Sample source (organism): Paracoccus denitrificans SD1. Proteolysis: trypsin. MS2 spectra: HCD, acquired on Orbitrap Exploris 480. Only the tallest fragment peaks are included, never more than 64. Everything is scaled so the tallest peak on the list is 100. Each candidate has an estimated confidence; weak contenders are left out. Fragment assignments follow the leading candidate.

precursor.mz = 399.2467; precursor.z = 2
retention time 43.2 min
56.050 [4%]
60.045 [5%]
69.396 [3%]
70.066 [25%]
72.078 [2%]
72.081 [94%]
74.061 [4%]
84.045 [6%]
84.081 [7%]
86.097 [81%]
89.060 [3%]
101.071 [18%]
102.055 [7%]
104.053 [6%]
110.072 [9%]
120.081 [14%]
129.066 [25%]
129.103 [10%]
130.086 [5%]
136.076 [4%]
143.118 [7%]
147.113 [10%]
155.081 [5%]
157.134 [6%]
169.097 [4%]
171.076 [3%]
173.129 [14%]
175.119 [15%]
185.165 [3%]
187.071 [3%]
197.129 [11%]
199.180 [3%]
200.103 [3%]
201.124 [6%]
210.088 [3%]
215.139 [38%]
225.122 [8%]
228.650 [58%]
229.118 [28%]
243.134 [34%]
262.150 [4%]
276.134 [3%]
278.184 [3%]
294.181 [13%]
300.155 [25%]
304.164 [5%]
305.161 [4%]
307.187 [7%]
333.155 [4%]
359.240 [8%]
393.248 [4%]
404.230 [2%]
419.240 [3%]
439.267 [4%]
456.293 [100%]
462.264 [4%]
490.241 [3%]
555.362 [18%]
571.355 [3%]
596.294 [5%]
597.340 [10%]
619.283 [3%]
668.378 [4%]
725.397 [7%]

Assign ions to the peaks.
175.119 [y1]; 359.240 [y3]; 456.293 [y4]; 228.650 [y4²⁺]; 555.362 [y5]; 278.184 [y5²⁺]; 243.134 [b2]; 439.267 [y4-NH3]; 225.122 [b2-H2O]; 102.055 [a1]; 215.139 [a2]; 169.097 [internal PA]; 197.129 [internal VP]; 70.066 [P immonium]; 72.081 [V immonium]; 84.045 [E-H2O immonium]; 86.097 [L/I immonium]

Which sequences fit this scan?
ELVPALR
P(correct): 0.90
Probable co-eluting peptide: AGAGFVFK, charge 2, m/z 398.72; its peaks: 129.066 [b2]; 147.113 [y1]; 200.103 [b3]; 294.181 [y2]; 393.248 [y3]; 597.340 [y5]; 668.378 [y6]; 725.397 [y7]